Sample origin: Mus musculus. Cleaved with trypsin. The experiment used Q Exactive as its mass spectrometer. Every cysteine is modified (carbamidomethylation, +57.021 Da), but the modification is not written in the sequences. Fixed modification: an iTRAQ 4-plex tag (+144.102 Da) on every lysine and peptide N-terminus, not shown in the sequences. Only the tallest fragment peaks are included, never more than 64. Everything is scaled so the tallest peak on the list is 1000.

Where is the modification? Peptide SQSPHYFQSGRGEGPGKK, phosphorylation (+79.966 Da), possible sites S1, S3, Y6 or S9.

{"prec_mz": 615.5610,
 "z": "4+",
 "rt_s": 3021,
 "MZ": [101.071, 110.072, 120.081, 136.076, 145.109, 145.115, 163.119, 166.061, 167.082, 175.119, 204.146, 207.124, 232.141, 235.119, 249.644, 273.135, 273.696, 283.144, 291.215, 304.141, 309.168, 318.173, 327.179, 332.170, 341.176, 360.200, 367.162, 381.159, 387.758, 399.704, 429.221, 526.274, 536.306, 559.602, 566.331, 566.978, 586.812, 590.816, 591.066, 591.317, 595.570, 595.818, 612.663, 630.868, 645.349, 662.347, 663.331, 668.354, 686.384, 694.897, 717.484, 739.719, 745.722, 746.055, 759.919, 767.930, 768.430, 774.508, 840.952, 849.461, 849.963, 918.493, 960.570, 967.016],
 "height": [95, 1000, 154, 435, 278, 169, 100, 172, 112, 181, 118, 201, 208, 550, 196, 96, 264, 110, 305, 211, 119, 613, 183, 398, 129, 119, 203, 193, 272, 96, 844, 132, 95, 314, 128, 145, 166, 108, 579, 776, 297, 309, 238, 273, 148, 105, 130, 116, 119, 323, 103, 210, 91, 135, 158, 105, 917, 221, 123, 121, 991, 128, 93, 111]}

The modification must be on S3, not on S1, to fit b(1) at 232.141 and b(2) at 360.200. On the basis of b(5)²⁺ at 381.159, y(14)³⁺ at 612.663 and y(13)²⁺ at 849.963, the site that fits is S3, not Y6. S3, not S9, is consistent with y(11)²⁺ at 694.897, y(12)²⁺ at 768.430 and y(13)²⁺ at 849.963. The peptide is SQS[Phospho]PHYFQSGRGEGPGKK, with the modification on S3.

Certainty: confident, 99%
Interpreted peaks: 101.071 Imm-Q; 110.072 Imm-H; 120.081 Imm-F; 136.076 Imm-Y; 145.109 cleaved tag; 204.146 a(1); 207.124 int(PH-CO); 232.141 b(1); 235.119 int(PH); 273.696 y(2)-NH3²⁺; 291.215 y(1); 332.170 b(5)-H3PO4²⁺; 360.200 b(2); 381.159 b(5)²⁺; 387.758 y(5)²⁺; 429.221 b(3)-H3PO4; 526.274 b(4)-H3PO4; 566.978 y(13)³⁺; 591.066 precursor-H3PO4⁴⁺; 591.317 precursor-H3PO4⁴⁺+i; 612.663 y(14)³⁺; 630.868 y(10)²⁺; 663.331 b(5)-H3PO4; 686.384 y(11)-NH3²⁺; 694.897 y(11)²⁺; 717.484 y(4); 759.919 y(12)-NH3²⁺; 768.430 y(12)²⁺; 774.508 y(5); 840.952 y(13)-H2O²⁺; 849.963 y(13)²⁺; 918.493 y(14)²⁺; 960.570 y(7); 967.016 y(15)²⁺